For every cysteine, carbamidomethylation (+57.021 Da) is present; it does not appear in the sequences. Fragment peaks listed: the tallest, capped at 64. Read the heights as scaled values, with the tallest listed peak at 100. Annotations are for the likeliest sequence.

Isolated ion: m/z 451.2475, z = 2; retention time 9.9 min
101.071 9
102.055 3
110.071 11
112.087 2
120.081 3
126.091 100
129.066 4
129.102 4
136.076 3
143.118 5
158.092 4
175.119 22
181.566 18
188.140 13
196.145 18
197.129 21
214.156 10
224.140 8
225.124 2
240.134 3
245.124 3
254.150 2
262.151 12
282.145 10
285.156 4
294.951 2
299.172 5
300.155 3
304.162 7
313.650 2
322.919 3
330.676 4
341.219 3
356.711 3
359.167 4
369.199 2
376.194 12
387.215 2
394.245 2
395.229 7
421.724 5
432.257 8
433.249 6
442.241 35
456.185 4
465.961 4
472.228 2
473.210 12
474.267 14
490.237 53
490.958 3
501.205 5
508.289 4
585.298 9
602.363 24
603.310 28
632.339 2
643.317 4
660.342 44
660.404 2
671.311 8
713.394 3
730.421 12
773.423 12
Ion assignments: y1 +R at 175.119; y2 +S at 262.151; y3 +N at 376.194; y4 +N at 490.237; y5 +K(ac) at 660.342; y5 2+ at 330.676; y6 +L at 773.423; y6 2+ at 387.215; y1-NH3 at 158.092; y2-NH3 at 245.124; y3-NH3 at 359.167; y4-H2O at 472.228; y4-NH3 at 473.210; y5-NH3 at 643.317; b2-H2O at 224.140; b2-NH3 at 225.124; b3-H2O at 394.245; b3-NH3 at 395.229; b4-H2O at 508.289; a1 at 101.071; a2 at 214.156; precursor-H2O 2+ at 442.241; int. K(ac)N at 285.156; R-NH3 immonium at 112.087; K(ac)-NH3 immonium at 126.091; K(ac) immonium at 143.118
Leading candidate: QLK(ac)NNSR
Est. probability: 0.55
Alternatives: QIK(ac)NNSR (0.45)
I/L variants: identical fragment masses.
Observed mass: 900.480 Da

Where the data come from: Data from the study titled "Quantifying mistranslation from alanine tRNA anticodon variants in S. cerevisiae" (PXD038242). The sample material stems from Saccharomyces cerevisiae. Sample details: material: cells; medium: medium lacking leucine and uracil. The protein sample was treated with trypsin for digestion. Mass spectrometer Orbitrap Eclipse, fragmentation HCD.